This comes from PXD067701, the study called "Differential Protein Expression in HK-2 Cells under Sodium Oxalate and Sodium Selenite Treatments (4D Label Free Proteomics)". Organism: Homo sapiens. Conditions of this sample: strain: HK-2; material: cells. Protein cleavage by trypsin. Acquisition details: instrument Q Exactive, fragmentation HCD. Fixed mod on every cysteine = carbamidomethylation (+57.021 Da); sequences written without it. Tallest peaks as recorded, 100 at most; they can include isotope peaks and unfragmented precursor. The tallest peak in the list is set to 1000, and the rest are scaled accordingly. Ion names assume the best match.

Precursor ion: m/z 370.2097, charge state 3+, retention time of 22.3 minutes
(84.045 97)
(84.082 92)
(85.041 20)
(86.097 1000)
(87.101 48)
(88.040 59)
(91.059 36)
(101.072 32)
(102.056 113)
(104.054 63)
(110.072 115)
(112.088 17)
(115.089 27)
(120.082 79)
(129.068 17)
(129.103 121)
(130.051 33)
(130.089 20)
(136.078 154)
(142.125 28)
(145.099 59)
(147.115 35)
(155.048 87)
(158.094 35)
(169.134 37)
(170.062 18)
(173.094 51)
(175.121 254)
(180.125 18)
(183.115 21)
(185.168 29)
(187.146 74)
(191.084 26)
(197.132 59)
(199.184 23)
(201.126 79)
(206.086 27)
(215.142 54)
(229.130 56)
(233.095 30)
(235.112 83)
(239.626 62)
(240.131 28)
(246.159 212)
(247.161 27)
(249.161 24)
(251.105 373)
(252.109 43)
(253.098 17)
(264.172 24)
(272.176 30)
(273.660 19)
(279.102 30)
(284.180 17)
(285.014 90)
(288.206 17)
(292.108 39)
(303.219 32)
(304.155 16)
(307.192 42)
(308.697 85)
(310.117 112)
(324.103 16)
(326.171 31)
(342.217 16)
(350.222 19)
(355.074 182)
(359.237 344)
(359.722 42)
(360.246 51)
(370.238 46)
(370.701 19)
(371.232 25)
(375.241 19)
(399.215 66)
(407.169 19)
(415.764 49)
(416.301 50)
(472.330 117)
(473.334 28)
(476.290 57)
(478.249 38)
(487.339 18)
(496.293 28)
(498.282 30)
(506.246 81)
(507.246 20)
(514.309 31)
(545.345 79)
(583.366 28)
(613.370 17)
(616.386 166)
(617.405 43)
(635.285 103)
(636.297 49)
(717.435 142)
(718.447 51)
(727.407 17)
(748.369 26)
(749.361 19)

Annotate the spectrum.
175.12,y1 +R
303.22,y2 +K
416.30,y3 +I
545.35,y4 +E
616.39,y5 +A
308.70,y5 2+
717.44,y6 +T
415.76,y7 2+ +I
279.10,b2 +DY
158.09,y1-NH3
264.17,y4-H2O 2+
88.04,a1
251.11,a2
371.23,internal-EIK
84.05,E-H2O immonium
84.08,K-NH3 immonium
86.10,L/I immonium
102.06,E immonium
112.09,R-NH3 immonium
136.08,Y immonium
87.10,L/I immonium isotope
252.11,a2 isotope

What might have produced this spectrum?
DYITAEIKR, 99%